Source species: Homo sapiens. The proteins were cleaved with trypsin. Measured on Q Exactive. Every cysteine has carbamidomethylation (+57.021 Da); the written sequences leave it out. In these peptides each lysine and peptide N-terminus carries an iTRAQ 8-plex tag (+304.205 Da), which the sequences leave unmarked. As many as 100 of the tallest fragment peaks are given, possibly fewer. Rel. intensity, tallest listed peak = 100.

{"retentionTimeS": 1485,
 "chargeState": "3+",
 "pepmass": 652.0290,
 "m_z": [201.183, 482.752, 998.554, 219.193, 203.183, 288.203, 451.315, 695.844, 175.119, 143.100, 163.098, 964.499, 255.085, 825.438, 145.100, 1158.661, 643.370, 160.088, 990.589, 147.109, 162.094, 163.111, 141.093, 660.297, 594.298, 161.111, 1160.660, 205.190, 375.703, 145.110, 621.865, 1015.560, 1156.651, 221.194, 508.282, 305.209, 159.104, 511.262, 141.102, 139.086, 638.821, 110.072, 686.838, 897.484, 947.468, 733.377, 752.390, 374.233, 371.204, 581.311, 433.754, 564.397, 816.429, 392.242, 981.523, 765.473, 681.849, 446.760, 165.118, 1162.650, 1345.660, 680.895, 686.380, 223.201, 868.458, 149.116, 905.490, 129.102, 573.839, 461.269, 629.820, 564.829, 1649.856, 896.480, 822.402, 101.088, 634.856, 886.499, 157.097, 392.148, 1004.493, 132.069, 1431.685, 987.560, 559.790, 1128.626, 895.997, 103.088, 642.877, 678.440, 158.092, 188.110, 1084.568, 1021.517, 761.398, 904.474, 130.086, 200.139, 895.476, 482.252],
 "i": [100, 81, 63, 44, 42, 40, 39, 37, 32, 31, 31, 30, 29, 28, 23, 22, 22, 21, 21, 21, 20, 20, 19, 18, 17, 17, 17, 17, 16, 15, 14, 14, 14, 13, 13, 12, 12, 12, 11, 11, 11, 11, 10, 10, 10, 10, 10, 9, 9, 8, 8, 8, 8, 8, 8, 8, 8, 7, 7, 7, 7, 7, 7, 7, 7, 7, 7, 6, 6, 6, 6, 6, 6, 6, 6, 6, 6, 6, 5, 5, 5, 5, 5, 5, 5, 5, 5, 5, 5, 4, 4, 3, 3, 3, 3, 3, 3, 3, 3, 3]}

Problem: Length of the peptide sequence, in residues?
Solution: 13 residues in total.

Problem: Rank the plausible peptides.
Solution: SSDRVDGPASNLK (prob. 0.99)

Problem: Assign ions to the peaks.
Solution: 305.209 (intact tag); 371.204 (internal DRV); 374.233 (y4-H2O++); 375.703 (b4++); 392.242 (b1); 451.315 (y1); 461.269 (b2-H2O); 482.752 (b6++); 511.262 (b7++); 559.790 (b8++); 564.397 (y2); 594.298 (b3); 629.820 (b10-H2O++); 638.821 (b10++); 678.440 (y3); 680.895 (y10++); 686.838 (b11-H2O++); 695.844 (b11++); 733.377 (b4-NH3); 752.390 (b12++); 765.473 (y4); 947.468 (b6-NH3); 964.499 (b6); 990.589 (y7); 1004.493 (b7-NH3); 1021.517 (b7)

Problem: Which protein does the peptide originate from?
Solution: Collagen alpha-3(VI) chain (COL6A3, P12111), residues 952 to 964.

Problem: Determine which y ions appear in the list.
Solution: y1, y2, y3, y4, y7 and y10.

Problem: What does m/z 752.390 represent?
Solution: m/z 752.390 is identified as b12++, representing the first 12 residues (SSDRVDGPASNL), charge 2+.

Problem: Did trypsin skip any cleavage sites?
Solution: Total missed: 1 (after R4).